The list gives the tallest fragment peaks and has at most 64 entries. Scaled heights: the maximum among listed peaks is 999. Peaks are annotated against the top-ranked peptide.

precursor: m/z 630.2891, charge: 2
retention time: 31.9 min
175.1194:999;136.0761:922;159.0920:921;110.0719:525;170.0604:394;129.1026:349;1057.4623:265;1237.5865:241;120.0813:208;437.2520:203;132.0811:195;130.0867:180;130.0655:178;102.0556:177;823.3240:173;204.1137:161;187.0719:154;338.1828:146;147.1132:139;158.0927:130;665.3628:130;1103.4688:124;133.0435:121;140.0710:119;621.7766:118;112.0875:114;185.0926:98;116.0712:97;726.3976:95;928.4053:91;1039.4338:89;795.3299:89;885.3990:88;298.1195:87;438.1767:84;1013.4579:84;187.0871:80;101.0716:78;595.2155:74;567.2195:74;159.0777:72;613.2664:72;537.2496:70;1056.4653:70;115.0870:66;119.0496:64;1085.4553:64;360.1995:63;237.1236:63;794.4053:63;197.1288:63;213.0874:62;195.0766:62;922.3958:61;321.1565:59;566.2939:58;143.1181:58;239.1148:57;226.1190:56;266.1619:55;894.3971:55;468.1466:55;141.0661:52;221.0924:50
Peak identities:
* 175.12 = y1+
* 136.08 = imm Y
* 159.09 = imm W
* 1057.46 = a8+
* 437.25 = y3+
* 102.06 = imm E
* 823.32 = b6+
* 338.18 = y2+
* 158.09 = y1-NH3+
* 665.36 = y5+
* 621.78 = precursor-NH3++
* 112.09 = imm R-NH3
* 928.41 = y7-NH3+
* 795.33 = a6+
* 298.12 = b2-NH3+
* 438.18 = a3+
* 101.07 = imm Q
* 595.22 = b4+
* 567.22 = a4+
* 537.25 = y8++
* 1056.47 = y8-NH3+
* 1085.46 = b8+
* 794.41 = y6+
* 922.40 = b7+
* 321.16 = y2-NH3+
* 566.29 = y4+
* 894.40 = a7+
Suggested sequence: WQEEVEVYR + a sodium ion in place of a proton (+21.982 Da) (site open) - 0.90
Protein: Apolipoprotein A-I (APOA1, A0A9L0RR06) | Location: 131-139 | Precursor neutral mass: 1258.564 Da

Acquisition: Sample origin: Equus caballus. Conditions of this sample: material: synovial fluid; extract: native (no depletion). The digesting enzyme was trypsin. Tandem mass spectra were obtained on Q Exactive.